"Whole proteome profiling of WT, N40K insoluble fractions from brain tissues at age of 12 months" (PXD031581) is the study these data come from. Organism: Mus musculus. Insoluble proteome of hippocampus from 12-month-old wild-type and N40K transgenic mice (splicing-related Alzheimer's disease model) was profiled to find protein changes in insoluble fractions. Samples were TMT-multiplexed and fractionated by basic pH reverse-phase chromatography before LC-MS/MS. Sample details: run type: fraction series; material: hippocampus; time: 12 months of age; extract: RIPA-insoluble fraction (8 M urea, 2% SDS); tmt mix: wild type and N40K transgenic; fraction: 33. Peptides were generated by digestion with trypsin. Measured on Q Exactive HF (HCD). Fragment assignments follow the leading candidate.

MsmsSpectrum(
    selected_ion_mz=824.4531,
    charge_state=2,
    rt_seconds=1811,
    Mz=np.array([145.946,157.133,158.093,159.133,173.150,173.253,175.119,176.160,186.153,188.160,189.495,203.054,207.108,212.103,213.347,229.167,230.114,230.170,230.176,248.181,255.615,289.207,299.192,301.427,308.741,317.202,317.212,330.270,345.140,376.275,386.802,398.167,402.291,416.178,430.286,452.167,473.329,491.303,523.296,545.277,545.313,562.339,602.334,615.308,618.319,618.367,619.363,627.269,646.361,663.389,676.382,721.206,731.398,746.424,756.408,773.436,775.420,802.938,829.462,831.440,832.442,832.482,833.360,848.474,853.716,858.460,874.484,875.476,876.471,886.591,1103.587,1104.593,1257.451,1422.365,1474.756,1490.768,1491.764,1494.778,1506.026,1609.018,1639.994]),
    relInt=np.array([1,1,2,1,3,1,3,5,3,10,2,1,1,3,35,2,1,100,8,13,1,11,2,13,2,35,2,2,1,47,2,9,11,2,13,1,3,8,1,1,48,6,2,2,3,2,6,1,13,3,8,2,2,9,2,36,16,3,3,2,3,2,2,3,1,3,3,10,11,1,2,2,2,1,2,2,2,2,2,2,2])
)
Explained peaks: [(212.10, "PGG internal"), (230.11, "TQ internal"), (230.17, "whole tag"), (289.21, "a_1"), (317.20, "b_1"), (345.14, "DTQ internal"), (376.28, "y_1"), (398.17, "PGGAD internal"), (402.29, "a_2"), (430.29, "b_2"), (491.30, "y_2"), (545.31, "b_3"), (562.34, "y_3"), (602.33, "y_4-NH3"), (618.37, "a_4"), (619.36, "y_4"), (646.36, "b_4"), (676.38, "y_5"), (756.41, "b_5-H2O"), (773.44, "y_6"), (874.48, "y_7"), (1103.59, "y_9"), (1104.59, "y_9 isotope")]
Candidate sequences: {"(tmt)-SIDTQTPGGADK(tmt)": 0.99}
Formula: C64[13C]8H120N16[15N]2O25
Theoretical neutral mass: 1646.8881 Da
Matched intensity: 63%
Bonds covered: 11 of 11
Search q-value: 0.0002
Neutral mass: 1646.892 Da
Order taken from the database: none